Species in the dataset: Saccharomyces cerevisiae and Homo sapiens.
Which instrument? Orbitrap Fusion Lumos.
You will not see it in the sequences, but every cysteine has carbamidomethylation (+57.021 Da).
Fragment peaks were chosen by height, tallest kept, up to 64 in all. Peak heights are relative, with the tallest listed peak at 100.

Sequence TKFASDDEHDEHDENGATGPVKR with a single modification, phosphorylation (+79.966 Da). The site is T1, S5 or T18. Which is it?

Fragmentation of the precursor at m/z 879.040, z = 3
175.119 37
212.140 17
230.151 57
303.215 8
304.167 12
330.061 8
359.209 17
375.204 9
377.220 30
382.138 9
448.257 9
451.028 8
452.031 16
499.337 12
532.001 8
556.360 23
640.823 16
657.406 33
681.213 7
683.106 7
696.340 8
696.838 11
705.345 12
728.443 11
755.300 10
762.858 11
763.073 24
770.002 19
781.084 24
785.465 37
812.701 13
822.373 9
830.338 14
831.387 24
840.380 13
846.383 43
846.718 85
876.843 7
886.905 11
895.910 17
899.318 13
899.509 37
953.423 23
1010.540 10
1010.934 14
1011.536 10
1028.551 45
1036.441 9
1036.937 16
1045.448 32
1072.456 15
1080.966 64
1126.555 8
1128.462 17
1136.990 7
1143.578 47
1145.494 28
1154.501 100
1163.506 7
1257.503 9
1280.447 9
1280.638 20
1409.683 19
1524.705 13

The location is S5: TKFAS(+79.97)DDEHDEHDENGATGPVKR. The ion evidence from b2 at 230.151, b3 at 377.220 and b4 at 448.257 matches a modified S5 and not a modification on T1. S5 accounts for y9 at 899.509, y10 at 1028.551 and y11 at 1143.578, which T18 cannot do.

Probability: 99%
Ion assignments: y1 175.119 | b2-H2O 212.140 | b2 230.151 | y2 303.215 | b3-H2O 359.209 | b3 377.220 | internal-DEH 382.138 | b4 448.257 | y4 499.337 | y5 556.360 | y12 2+ 640.823 | y6 657.406 | y13-H2O 2+ 696.340 | y13-H2O 2+ isotope 696.838 | y13 2+ 705.345 | y7 728.443 | b13-H3PO4 2+ 755.300 | y14 2+ 762.858 | y8 785.465 | y15 2+ 831.387 | precursor-H3PO4 3+ 846.383 | precursor-H3PO4 3+ isotope 846.718 | b15-H3PO4 2+ 876.843 | y16-H2O 2+ 886.905 | y16 2+ 895.910 | y9 899.509 | y17 2+ 953.423 | y10-H2O 1010.540 | y18 2+ 1010.934 | y10-H2O isotope 1011.536 | y10 1028.551 | y19-H3PO4 2+ 1045.448 | y20-H3PO4 2+ 1080.966 | y11-NH3 1126.555 | b10-H3PO4 1128.462 | y11 1143.578 | y21-H3PO4 2+ 1154.501 | b11-H3PO4 1257.503 | y12 1280.638 | y13 1409.683 | y14 1524.705